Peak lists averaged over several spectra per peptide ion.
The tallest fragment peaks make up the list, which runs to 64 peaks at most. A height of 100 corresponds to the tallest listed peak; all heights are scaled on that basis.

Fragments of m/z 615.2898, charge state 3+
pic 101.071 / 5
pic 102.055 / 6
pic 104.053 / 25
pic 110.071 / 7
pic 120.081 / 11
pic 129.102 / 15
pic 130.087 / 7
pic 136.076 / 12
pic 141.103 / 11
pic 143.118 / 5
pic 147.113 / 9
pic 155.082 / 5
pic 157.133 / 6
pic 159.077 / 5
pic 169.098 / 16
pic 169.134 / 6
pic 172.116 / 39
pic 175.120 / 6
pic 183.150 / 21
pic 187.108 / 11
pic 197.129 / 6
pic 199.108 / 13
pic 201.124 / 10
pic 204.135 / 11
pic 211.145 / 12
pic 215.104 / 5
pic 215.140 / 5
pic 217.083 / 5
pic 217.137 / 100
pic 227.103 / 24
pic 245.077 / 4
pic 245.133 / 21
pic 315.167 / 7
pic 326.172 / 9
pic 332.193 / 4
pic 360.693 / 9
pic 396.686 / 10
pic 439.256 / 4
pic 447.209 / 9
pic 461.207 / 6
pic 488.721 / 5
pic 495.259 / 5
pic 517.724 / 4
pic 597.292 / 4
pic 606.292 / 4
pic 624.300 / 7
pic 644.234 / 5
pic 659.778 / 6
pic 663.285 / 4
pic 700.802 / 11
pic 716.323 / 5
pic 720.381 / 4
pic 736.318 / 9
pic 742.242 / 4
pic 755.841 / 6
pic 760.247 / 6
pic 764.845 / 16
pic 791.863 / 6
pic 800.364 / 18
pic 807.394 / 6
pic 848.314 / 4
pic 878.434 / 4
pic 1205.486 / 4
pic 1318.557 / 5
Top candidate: MIAPILDEIADEYQGK plus a potassium ion in place of a proton (+37.956 Da), site not determined (confidence 0.99)
Peaks accounted for: imm. Q (101.071); imm. E (102.055); imm. M (104.053); y1-H2O (129.102); y1-NH3 (130.087); imm. Y (136.076); internal AP-CO (141.103); y1 (147.113); internal AP (169.098); internal PI-CO (183.150); y2-NH3 (187.108); y2 (204.135); internal PI (211.145); internal DE-CO (217.083); a2 (217.137); internal DE (245.077); b2 (245.133); y3-NH3 (315.167); y3 (332.193); y7-H2O++ (396.686); internal PILD (439.256); y4 (495.259); y5-H2O (606.292); y5 (624.300); y11++ (659.778); y12++ (716.323); y13-H2O++ (755.841); y13++ (764.845); y14-NH3++ (791.863); y14++ (800.364); y10 (1205.486); y11 (1318.557)

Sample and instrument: In terms of species, the sample is from Escherichia coli. MS/MS fragmentation: HCD.